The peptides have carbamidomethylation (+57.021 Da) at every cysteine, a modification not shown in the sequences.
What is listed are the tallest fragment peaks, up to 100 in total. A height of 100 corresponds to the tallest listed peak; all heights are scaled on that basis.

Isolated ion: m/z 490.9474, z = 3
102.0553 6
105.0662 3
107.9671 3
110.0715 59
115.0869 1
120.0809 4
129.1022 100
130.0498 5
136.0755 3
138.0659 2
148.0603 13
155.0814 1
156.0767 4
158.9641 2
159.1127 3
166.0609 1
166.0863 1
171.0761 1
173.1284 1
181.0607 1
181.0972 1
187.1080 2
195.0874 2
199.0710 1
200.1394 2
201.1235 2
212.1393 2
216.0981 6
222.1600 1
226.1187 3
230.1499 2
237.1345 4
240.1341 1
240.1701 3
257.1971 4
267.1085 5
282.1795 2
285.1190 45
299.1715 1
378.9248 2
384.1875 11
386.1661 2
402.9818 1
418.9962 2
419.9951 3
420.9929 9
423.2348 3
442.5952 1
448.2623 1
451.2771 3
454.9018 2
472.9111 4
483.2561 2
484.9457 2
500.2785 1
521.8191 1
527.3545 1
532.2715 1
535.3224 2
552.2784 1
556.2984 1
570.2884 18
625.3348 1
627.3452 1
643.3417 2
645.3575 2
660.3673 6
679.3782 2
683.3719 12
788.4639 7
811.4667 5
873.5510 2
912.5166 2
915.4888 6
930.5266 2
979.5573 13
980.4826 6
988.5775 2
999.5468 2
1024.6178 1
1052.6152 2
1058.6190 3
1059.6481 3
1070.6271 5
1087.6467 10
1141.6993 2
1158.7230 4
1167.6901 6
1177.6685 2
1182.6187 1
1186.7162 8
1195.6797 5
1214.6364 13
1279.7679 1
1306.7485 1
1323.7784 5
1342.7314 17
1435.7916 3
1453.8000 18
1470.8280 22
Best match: KKSQSTKLSVVHE
Posterior probability: 99%
Chemical formula: C63H111N19O21; Calculated mass: 1469.8202 Da; Precursor mass error: +0.1 ppm; Intensity explained: 73%; Bond coverage: 11 of 12; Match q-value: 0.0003; Source protein: Calpastatin (CAST, P20810); Protein positions: 37-49; Observed mass: 1469.820 Da
What each peak is:
mz,ion
129.10,b2^2+
110.07,immonium H
285.12,y2
1470.83,parent
570.29,y5
1342.73,y12
148.06,y1
1214.64,y11
683.37,y6
384.19,y3
1087.65,b10
1186.72,b11
788.46,b7
660.37,b6
102.06,immonium E
216.10,internal SQ
1070.63,b10-NH3
267.11,y2-H2O
130.05,y1-H2O
1323.78,b12
811.47,y7
257.20,b2
237.13,internal VH
1158.72,a11
240.17,b2-NH3
1059.65,a10
423.23,internal SVVH
451.28,b8^2+
159.11,internal SV-CO
483.26,y4
230.15,internal TK
912.52,y8
535.32,b10-H2O^2+
999.55,y9
988.58,b9
643.34,b6-NH3
201.12,internal LS
484.95,parent-H2O^3+
212.14,internal TK-H2O
187.11,internal SV
500.28,y9^2+
173.13,internal LS-CO
1306.75,b12-NH3
552.28,y5-H2O

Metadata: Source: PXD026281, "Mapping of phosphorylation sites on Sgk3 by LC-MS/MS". Sample organism: Homo sapiens. Recorded for this sample: strain: HEK 293T cells (expression host); material: purified recombinant Sgk3 protein; extract: GluC digest. Digestion enzyme: Glu-C. Which instrument? Q Exactive. Multiply charged fragments may be listed at their singly charged m/z, since the data were charge-deconvoluted.